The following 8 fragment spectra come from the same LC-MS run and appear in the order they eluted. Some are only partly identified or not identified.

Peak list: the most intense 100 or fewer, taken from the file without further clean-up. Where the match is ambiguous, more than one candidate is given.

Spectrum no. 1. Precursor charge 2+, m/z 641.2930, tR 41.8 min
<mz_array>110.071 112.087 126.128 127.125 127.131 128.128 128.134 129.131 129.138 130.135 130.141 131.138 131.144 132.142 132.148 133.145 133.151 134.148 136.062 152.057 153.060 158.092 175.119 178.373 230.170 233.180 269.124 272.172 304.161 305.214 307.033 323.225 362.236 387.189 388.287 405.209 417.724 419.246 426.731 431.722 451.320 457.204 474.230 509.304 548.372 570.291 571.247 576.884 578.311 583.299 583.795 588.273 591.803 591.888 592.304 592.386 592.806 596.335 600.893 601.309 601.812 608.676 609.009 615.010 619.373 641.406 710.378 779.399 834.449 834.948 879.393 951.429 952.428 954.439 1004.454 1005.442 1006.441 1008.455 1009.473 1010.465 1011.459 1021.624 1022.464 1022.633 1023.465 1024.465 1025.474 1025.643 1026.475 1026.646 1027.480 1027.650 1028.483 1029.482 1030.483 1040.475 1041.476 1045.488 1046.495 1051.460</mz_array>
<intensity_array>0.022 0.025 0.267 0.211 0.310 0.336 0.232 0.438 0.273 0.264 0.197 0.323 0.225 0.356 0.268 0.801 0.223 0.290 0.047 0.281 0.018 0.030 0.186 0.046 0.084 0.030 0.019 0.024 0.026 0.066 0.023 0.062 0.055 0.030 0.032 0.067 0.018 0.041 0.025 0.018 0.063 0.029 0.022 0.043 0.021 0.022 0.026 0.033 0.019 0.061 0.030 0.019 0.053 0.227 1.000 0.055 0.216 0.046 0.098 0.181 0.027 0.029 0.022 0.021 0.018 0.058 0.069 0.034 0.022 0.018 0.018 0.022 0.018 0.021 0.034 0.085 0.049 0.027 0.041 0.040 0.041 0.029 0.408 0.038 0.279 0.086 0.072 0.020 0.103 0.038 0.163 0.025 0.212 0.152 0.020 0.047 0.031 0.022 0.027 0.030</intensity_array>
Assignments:
- imm. R-NH3, 112.087
- reporter ion, 126.128
- reporter ion, 127.125
- reporter ion, 127.131
- reporter ion, 128.128
- reporter ion, 128.134
- reporter ion, 129.131
- reporter ion, 129.138
- reporter ion, 130.135
- reporter ion, 130.141
- reporter ion, 131.138
- reporter ion, 131.144
- reporter ion, 132.142
- reporter ion, 132.148
- reporter ion, 133.145
- reporter ion, 133.151
- reporter ion, 134.148
- y(1)-NH3, 158.092
- y(1), 175.119
- y(2), 304.161
- intact tag, 305.214
- b(1), 362.236
- y(3), 405.209
- y(4)-H3PO4, 474.230
- b(2), 509.304
- y(5)-H3PO4, 588.273
- parent-H3PO4++, 592.304
- parent-H3PO4++ isotope, 592.806
- b(3), 596.335
- b(4), 710.378
- b(5)-H3PO4, 779.399
Putative peptide: [TMTpro]-GFSNS[Phospho]TER, 0.98
Matched intensity: 62%; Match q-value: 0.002; Precursor neutral mass: 1280.571 Da

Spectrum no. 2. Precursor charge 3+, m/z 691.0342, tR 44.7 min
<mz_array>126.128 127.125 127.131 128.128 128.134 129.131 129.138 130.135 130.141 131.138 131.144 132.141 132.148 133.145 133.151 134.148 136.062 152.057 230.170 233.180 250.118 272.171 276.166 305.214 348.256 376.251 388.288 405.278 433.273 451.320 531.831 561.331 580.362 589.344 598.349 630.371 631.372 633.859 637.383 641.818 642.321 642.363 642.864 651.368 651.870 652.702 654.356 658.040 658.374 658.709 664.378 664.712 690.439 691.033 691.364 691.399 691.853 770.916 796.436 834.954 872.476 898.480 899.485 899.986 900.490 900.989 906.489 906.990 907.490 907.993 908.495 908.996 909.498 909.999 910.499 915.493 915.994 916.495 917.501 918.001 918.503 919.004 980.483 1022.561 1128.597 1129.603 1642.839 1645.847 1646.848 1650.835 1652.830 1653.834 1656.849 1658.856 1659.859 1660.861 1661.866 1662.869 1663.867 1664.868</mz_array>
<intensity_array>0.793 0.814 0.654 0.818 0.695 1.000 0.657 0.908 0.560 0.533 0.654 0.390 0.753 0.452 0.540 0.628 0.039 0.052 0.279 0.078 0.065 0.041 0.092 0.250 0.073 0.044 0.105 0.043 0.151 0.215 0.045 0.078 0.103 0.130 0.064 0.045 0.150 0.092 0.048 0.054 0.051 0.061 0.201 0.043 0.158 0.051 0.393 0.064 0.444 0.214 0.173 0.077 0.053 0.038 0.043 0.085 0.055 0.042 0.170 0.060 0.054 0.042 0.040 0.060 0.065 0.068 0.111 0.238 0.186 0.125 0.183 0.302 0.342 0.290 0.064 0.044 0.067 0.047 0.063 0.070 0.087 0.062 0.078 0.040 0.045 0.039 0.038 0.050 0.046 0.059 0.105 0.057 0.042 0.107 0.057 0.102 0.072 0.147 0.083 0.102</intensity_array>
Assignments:
- reporter ion, 126.128
- reporter ion, 127.125
- reporter ion, 127.131
- reporter ion, 128.128
- reporter ion, 128.134
- reporter ion, 129.131
- reporter ion, 129.138
- reporter ion, 130.135
- reporter ion, 130.141
- reporter ion, 131.138
- reporter ion, 131.144
- reporter ion, 132.141
- reporter ion, 132.148
- reporter ion, 133.145
- reporter ion, 133.151
- reporter ion, 134.148
- intact tag, 305.214
- a(1), 405.278
- b(1), 433.273
- y(1), 451.320
- b(4)-H3PO4++, 531.831
- b(2), 561.331
- y(2), 580.362
- b(5)-H3PO4++, 589.344
- parent-H3PO4+++, 658.374
- parent-H3PO4+++ isotope, 658.709
- parent+++, 691.033
- parent+++ isotope, 691.364
- y(4), 796.436
- y(6)-H3PO4, 980.483
Putative peptide: [TMTpro]-QQK[TMTpro]S[Phospho]DSEEK[TMTpro], 0.99
Matched intensity: 66%; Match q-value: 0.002; Precursor neutral mass: 2070.081 Da

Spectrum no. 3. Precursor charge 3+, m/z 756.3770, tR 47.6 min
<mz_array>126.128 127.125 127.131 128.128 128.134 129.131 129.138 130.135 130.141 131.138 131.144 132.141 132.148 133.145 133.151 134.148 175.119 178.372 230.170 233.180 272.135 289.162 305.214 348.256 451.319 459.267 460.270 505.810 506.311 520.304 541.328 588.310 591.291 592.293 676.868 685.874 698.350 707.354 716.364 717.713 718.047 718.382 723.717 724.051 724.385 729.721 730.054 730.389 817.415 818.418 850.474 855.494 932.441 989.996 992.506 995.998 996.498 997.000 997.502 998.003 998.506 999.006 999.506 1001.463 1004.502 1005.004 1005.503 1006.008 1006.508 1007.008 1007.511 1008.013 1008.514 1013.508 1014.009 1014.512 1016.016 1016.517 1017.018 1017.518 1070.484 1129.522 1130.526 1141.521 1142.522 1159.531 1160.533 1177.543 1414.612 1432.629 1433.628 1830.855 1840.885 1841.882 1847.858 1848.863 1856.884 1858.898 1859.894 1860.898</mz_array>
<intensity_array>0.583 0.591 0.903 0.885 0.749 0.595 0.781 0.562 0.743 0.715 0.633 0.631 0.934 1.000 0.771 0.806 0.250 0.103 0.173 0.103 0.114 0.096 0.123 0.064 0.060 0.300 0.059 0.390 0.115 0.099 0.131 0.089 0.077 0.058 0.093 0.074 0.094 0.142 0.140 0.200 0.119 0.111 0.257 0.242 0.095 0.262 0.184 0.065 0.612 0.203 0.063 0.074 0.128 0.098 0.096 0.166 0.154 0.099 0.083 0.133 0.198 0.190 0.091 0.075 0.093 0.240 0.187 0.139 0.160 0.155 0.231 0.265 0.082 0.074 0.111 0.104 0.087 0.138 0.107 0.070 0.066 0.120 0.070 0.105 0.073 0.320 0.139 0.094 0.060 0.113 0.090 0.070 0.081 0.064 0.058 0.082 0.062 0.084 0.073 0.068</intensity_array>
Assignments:
- reporter ion, 126.128
- reporter ion, 127.125
- reporter ion, 127.131
- reporter ion, 128.128
- reporter ion, 128.134
- reporter ion, 129.131
- reporter ion, 129.138
- reporter ion, 130.135
- reporter ion, 130.141
- reporter ion, 131.138
- reporter ion, 131.144
- reporter ion, 132.141
- reporter ion, 132.148
- reporter ion, 133.145
- reporter ion, 133.151
- reporter ion, 134.148
- y(1), 175.119
- y(2)-NH3, 272.135
- y(2), 289.162
- intact tag, 305.214
- y(4), 459.267
- y(4) isotope, 460.270
- b(4)++, 505.810
- b(4)++ isotope, 506.311
- b(5)++, 541.328
- y(5), 588.310
- b(8)-H3PO4++, 676.868
- y(6), 716.364
- parent-H3PO4+++, 723.717
- parent-H3PO4+++ isotope, 724.051
- parent-H3PO4+++ 2nd isotope, 724.385
- y(7), 817.415
- y(7) isotope, 818.418
- y(8), 932.441
- y(9)-H3PO4, 1001.463
- y(11)-H3PO4, 1159.531
- y(11)-H3PO4 isotope, 1160.533
- y(14)-H3PO4, 1432.629
- y(14)-H3PO4 isotope, 1433.628
Putative peptide: [TMTpro]-K[TMTpro]GTDASS[Phospho]DTQEAVNR, 0.98
Matched intensity: 70%; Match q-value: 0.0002; Precursor neutral mass: 2266.109 Da

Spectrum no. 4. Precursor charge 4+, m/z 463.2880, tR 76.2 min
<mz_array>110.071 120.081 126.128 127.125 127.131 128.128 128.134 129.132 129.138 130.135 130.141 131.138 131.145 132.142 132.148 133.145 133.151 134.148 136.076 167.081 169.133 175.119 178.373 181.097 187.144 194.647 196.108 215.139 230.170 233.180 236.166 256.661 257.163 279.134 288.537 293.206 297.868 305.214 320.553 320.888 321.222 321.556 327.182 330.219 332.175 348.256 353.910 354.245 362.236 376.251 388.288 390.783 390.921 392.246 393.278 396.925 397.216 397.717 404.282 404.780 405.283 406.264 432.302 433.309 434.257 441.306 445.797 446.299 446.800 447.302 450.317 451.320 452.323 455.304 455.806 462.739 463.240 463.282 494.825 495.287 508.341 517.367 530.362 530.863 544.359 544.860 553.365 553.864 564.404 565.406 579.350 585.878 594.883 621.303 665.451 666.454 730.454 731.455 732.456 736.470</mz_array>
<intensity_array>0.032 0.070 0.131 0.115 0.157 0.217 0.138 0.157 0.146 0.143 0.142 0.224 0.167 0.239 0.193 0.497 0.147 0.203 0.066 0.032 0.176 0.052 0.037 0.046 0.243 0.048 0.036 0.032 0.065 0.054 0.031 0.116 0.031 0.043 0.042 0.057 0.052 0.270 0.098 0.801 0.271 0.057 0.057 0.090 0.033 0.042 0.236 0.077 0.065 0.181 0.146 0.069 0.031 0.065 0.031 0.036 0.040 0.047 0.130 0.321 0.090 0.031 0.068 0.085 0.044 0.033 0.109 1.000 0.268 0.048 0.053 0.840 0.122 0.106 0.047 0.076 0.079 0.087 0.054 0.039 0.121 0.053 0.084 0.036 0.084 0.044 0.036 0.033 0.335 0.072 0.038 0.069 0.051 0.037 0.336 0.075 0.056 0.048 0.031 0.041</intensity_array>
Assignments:
- reporter ion, 126.128
- reporter ion, 127.125
- reporter ion, 127.131
- reporter ion, 128.128
- reporter ion, 128.134
- reporter ion, 129.132
- reporter ion, 129.138
- reporter ion, 130.135
- reporter ion, 130.141
- reporter ion, 131.138
- reporter ion, 131.145
- reporter ion, 132.142
- reporter ion, 132.148
- reporter ion, 133.145
- reporter ion, 133.151
- reporter ion, 134.148
- intact tag, 305.214
- a(1), 348.256
- b(1), 376.251
- b(2)++, 404.780
- b(2)++ isotope, 405.283
- y(1)-H2O, 433.309
- b(3)-H3PO4++, 446.299
- b(3)-H3PO4++ isotope, 446.800
- b(3)-H3PO4++ 2nd isotope, 447.302
- y(1), 451.320
- y(1) isotope, 452.323
- b(4)-H3PO4++, 494.825
- b(3)++, 495.287
- b(5)-H3PO4++, 544.359
- b(5)-H3PO4++ isotope, 544.860
- y(2), 564.404
- y(2) isotope, 565.406
- b(6)-H3PO4++, 594.883
- y(3), 665.451
- y(3) isotope, 666.454
Putative peptide: [TMTpro]-AK[TMTpro]T[Phospho]PVTLK[TMTpro], 0.99
Matched intensity: 59%; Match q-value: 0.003; Precursor neutral mass: 1849.123 Da

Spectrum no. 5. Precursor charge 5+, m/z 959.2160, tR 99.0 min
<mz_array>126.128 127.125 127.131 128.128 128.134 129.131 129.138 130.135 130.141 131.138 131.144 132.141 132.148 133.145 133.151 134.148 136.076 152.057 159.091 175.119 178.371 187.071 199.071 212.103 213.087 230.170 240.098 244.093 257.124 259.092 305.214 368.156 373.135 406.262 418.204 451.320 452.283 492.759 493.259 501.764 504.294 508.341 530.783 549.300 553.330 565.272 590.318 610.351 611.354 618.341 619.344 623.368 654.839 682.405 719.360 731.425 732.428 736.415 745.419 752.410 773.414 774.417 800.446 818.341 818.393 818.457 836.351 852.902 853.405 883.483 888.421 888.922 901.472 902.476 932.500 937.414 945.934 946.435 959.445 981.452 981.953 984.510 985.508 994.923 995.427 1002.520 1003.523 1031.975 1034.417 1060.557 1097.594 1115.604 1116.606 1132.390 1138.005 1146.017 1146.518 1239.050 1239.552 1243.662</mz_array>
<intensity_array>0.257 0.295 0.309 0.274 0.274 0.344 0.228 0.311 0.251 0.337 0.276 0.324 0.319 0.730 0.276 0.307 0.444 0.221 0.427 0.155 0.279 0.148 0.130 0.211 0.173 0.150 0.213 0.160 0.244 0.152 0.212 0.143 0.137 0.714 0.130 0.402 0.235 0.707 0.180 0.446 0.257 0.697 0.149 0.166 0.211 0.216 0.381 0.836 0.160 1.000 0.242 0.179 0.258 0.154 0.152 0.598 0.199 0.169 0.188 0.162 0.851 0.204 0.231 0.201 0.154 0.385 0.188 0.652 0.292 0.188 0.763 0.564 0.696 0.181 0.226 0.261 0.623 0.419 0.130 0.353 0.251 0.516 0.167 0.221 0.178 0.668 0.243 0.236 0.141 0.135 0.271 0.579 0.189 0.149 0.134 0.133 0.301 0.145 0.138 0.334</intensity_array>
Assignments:
- reporter ion, 126.128
- reporter ion, 127.125
- reporter ion, 127.131
- reporter ion, 128.128
- reporter ion, 128.134
- reporter ion, 129.131
- reporter ion, 129.138
- reporter ion, 130.135
- reporter ion, 130.141
- reporter ion, 131.138
- reporter ion, 131.144
- reporter ion, 132.141
- reporter ion, 132.148
- reporter ion, 133.145
- reporter ion, 133.151
- reporter ion, 134.148
- imm. Y, 136.076
- internal GEG, 244.093
- intact tag, 305.214
- internal EGEG, 373.135
- y(1), 451.320
- b(1), 452.283
- y(6)++, 504.294
- y(2), 508.341
- b(2), 553.330
- y(8)++, 590.318
- b(3), 610.351
- b(3) isotope, 611.354
- y(3), 623.368
- y(9)++, 654.839
- y(10)++, 719.360
- a(4), 745.419
- y(4), 752.410
- b(4), 773.414
- b(4) isotope, 774.417
- y(12)-H3PO4++, 818.393
- b(5), 901.472
- b(5) isotope, 902.476
- y(14)-H3PO4++, 937.414
- b(6)-H2O, 984.510
- b(6)-H2O isotope, 985.508
- y(15)-H3PO4++, 994.923
- y(15)-H3PO4++ isotope, 995.427
- b(6), 1002.520
- b(6) isotope, 1003.523
- b(7)-H2O, 1097.594
- b(7), 1115.604
- b(7) isotope, 1116.606
- b(8), 1243.662
Putative peptide: [TMTpro]-FTGYQTIQQQSSSETEGEGGNTADAS[Phospho]S[Phospho]EEEGDRVEDGK[TMTpro], 0.95
Matched intensity: 52%; Precursor neutral mass: 4791.044 Da

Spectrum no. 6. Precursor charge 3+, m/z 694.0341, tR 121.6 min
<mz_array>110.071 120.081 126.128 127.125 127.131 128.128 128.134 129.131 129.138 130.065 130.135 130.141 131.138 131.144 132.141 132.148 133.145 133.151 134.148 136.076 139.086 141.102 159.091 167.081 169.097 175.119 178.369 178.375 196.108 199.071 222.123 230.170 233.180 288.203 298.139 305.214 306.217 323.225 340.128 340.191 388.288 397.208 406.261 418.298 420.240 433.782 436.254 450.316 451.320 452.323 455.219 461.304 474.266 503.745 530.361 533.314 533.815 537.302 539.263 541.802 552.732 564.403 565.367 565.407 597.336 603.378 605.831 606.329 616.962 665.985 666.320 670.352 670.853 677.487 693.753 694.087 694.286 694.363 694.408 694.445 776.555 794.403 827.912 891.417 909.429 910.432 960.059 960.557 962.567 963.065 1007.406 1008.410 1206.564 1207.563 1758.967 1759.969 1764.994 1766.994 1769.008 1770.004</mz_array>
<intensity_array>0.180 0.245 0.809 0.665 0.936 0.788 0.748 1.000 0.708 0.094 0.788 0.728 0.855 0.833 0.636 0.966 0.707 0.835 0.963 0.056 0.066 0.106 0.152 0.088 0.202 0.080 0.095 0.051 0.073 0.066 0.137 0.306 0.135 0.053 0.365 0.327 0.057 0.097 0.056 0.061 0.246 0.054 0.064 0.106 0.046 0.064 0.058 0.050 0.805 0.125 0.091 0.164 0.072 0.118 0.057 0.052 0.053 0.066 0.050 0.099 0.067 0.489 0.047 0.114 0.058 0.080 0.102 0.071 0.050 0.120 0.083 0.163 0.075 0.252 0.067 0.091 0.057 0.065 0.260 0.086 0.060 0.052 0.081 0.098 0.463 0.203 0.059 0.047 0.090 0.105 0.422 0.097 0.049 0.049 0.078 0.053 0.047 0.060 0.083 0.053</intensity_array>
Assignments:
- reporter ion, 126.128
- reporter ion, 127.125
- reporter ion, 127.131
- reporter ion, 128.128
- reporter ion, 128.134
- reporter ion, 129.131
- reporter ion, 129.138
- reporter ion, 130.135
- reporter ion, 130.141
- reporter ion, 131.138
- reporter ion, 131.144
- reporter ion, 132.141
- reporter ion, 132.148
- reporter ion, 133.145
- reporter ion, 133.151
- reporter ion, 134.148
- internal PAE, 298.139
- intact tag, 305.214
- intact tag isotope, 306.217
- internal PAEV, 397.208
- b(1), 406.261
- y(1), 451.320
- y(1) isotope, 452.323
- b(2), 537.302
- y(2), 564.403
- y(2) isotope, 565.407
- y(3), 677.487
- y(4), 776.555
- b(5)-H3PO4, 794.403
- b(6)-H3PO4, 909.429
- b(6)-H3PO4 isotope, 910.432
- b(6), 1007.406
- b(6) isotope, 1008.410
- b(9)-H3PO4, 1206.564
- b(9)-H3PO4 isotope, 1207.563
Putative peptide: [TMTpro]-TMS[Phospho]TSDPAEVLIK[TMTpro], 0.55 / [TMTpro]-TMSTS[Phospho]DPAEVLIK[TMTpro], 0.25 / [TMTpro]-TMST[Phospho]SDPAEVLIK[TMTpro], 0.20
Positional isomers that this scan does not fully resolve.
Precursor neutral mass: 2079.080 Da

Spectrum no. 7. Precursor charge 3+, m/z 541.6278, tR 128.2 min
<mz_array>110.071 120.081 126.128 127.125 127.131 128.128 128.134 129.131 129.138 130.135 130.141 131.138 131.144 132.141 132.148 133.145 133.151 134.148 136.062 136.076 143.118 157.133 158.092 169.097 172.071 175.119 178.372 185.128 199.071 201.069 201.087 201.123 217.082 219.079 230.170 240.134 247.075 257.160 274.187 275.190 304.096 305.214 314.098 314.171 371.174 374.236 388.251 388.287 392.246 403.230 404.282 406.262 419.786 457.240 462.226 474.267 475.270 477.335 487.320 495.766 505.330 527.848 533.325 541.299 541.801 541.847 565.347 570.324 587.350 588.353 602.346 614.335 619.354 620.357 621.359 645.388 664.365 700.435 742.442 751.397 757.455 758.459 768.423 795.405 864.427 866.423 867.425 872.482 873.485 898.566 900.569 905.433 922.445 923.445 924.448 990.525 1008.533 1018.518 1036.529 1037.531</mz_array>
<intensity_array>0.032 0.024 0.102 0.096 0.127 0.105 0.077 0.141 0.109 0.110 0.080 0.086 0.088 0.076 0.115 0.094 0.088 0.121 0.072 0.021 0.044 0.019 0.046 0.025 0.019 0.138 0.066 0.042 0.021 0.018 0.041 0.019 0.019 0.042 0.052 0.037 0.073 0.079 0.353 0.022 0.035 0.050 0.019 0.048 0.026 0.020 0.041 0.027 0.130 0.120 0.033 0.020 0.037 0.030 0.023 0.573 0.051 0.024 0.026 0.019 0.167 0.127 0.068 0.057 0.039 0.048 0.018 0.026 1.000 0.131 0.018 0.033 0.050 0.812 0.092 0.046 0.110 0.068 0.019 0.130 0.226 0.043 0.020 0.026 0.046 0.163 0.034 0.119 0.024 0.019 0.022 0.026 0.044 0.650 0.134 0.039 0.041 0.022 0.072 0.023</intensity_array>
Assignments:
- reporter ion, 126.128
- reporter ion, 127.125
- reporter ion, 127.131
- reporter ion, 128.128
- reporter ion, 128.134
- reporter ion, 129.131
- reporter ion, 129.138
- reporter ion, 130.135
- reporter ion, 130.141
- reporter ion, 131.138
- reporter ion, 131.144
- reporter ion, 132.141
- reporter ion, 132.148
- reporter ion, 133.145
- reporter ion, 133.151
- reporter ion, 134.148
- internal IA-CO, 157.133
- y(1)-NH3, 158.092
- y(1), 175.119
- internal IA, 185.128
- internal AE, 201.087
- internal DM-CO, 219.079
- internal DM, 247.075
- y(2)-NH3, 257.160
- y(2), 274.187
- y(2) isotope, 275.190
- internal MDG, 304.096
- intact tag, 305.214
- internal IAE, 314.171
- b(1), 392.246
- y(3), 403.230
- y(4)-NH3, 457.240
- y(4), 474.267
- y(4) isotope, 475.270
- a(2), 477.335
- b(2)-H2O, 487.320
- b(2), 505.330
- y(5)-NH3, 570.324
- y(5), 587.350
- y(5) isotope, 588.353
- b(3)-H2O, 602.346
- b(3), 620.357
- b(3) isotope, 621.359
- y(6), 700.435
- b(4), 751.397
- y(7), 757.455
- y(7) isotope, 758.459
- b(5), 866.423
- b(5) isotope, 867.425
- y(8), 872.482
- y(8) isotope, 873.485
- b(6)-H2O, 905.433
- b(6), 923.445
- b(6) isotope, 924.448
- a(7), 1008.533
- b(7)-H2O, 1018.518
- b(7), 1036.529
- b(7) isotope, 1037.531
Putative peptide: [TMTpro]-SLDMDGIIAEVR, 0.99
Matched intensity: 83%; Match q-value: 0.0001; Precursor neutral mass: 1621.862 Da

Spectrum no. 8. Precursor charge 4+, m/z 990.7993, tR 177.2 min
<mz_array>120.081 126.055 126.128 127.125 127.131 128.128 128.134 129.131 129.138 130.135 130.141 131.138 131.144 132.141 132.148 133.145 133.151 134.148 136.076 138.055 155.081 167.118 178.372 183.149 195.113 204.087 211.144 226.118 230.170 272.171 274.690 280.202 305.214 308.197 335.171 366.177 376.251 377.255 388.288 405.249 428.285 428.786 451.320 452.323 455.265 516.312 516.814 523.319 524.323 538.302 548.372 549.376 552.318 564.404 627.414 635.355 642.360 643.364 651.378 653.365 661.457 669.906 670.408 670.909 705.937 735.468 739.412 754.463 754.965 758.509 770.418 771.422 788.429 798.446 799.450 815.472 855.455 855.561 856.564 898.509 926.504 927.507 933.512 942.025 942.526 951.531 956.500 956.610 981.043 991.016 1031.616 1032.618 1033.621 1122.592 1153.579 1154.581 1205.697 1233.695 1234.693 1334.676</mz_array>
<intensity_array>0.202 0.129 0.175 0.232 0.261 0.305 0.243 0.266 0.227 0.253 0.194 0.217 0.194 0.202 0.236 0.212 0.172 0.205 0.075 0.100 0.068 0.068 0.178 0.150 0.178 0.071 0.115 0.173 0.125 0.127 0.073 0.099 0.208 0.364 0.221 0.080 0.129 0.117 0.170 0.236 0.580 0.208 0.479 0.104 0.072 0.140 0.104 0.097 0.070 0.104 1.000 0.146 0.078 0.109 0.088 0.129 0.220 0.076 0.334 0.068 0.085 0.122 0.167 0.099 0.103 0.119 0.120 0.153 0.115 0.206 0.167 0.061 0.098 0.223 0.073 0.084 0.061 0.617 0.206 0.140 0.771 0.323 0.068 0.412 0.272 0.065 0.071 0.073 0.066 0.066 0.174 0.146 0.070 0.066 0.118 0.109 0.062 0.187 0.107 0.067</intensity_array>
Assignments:
- imm. F, 120.081
- reporter ion, 126.128
- reporter ion, 127.125
- reporter ion, 127.131
- reporter ion, 128.128
- reporter ion, 128.134
- reporter ion, 129.131
- reporter ion, 129.138
- reporter ion, 130.135
- reporter ion, 130.141
- reporter ion, 131.138
- reporter ion, 131.144
- reporter ion, 132.141
- reporter ion, 132.148
- reporter ion, 133.145
- reporter ion, 133.151
- reporter ion, 134.148
- internal PG, 155.081
- internal PP-CO, 167.118
- internal PL-CO, 183.149
- internal PP, 195.113
- internal PL, 211.144
- internal QP, 226.118
- y(2)++, 274.690
- intact tag, 305.214
- internal PPL, 308.197
- b(1), 376.251
- internal PPLP, 405.249
- y(5)++, 428.285
- y(5)++ isotope, 428.786
- y(1), 451.320
- y(1) isotope, 452.323
- internal PPLF, 455.265
- b(2), 523.319
- b(2) isotope, 524.323
- y(2), 548.372
- y(2) isotope, 549.376
- internal PPPLF, 552.318
- b(3), 651.378
- internal PPPLFT, 653.365
- y(3), 661.457
- y(10)++, 705.937
- y(11)++, 754.463
- y(11)++ isotope, 754.965
- y(4), 758.509
- b(4), 798.446
- b(4) isotope, 799.450
- y(5), 855.561
- y(5) isotope, 856.564
- a(5), 898.509
- b(5), 926.504
- b(5) isotope, 927.507
- y(6), 956.610
- a(8), 1205.697
- b(8), 1233.695
- b(8) isotope, 1234.693
Putative peptide: [TMTpro]-AFQFQPPLPPGT[Phospho]PPPLPQGTPPPLFTPPLPK[TMTpro], 0.65 / [TMTpro]-AFQFQPPLPPGTPPPLPQGT[Phospho]PPPLFTPPLPK[TMTpro], 0.30
Positional isomers that this scan does not fully resolve.
Precursor neutral mass: 3959.168 Da

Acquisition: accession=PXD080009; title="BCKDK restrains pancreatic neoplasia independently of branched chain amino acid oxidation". The biological material was derived from Mus musculus. Sample conditions: material: pancreas tissue; extract: phosphopeptide enrichment (Fe-NTA). Protein digestion was performed with trypsin. The fragmentation method was HCD, and the measurements were made on Orbitrap Fusion Lumos.